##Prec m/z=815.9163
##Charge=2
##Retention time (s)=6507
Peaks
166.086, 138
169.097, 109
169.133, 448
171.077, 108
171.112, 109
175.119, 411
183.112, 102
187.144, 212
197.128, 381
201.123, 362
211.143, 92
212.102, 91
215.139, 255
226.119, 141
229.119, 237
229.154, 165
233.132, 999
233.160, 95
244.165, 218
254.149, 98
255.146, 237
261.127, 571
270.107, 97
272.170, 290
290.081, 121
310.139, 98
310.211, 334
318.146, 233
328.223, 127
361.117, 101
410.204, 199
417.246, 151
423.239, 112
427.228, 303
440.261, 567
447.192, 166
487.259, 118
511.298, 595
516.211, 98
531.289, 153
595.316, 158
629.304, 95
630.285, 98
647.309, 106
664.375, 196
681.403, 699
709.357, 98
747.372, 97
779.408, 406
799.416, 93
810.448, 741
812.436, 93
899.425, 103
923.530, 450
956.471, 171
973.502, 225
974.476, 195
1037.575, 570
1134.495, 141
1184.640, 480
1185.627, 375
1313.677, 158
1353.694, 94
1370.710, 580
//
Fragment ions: 175.119 [y1], 272.170 [y2], 440.261 [y4], 511.298 [y5], 681.403 [y7], 810.448 [y8], 923.530 [y9], 1037.575 [y10], 1184.640 [y11], 1313.677 [y12], 1370.710 [y13], 261.127 [b2], 318.146 [b3], 447.192 [b4], 255.146 [y2-NH3], 423.239 [y4-NH3], 664.375 [y7-NH3], 1353.694 [y13-NH3], 197.128 [b2-CH4SO], 254.149 [b3-CH4SO], 233.132 [a2], 169.097 [int AP], 171.112 [int LG]
Candidates: {"M[+15.9949]LGEFNLEGIAPAPR": "99%"}
Chemical formula: C72H115N19O22S; Theoretical neutral mass: 1629.8185 Da; Explained intensity: 56%; Backbone bonds with an ion: 11 of 14; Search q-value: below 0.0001; Protein match: Chaperone protein DnaK (dnaK, O33522); Protein positions: 454-468; Organism: Cupriavidus metallidurans; Neutral mass: 1629.818 Da; Stretches of unproven order: M1-L2, G9-I10, P12-A13

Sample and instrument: Organism: Cupriavidus metallidurans CH34. The sample: medium: Tris-buffered mineral salt medium with sodium gluconate. Proteins were digested with trypsin. MS instrument: Orbitrap Exploris 480 | fragmentation: HCD.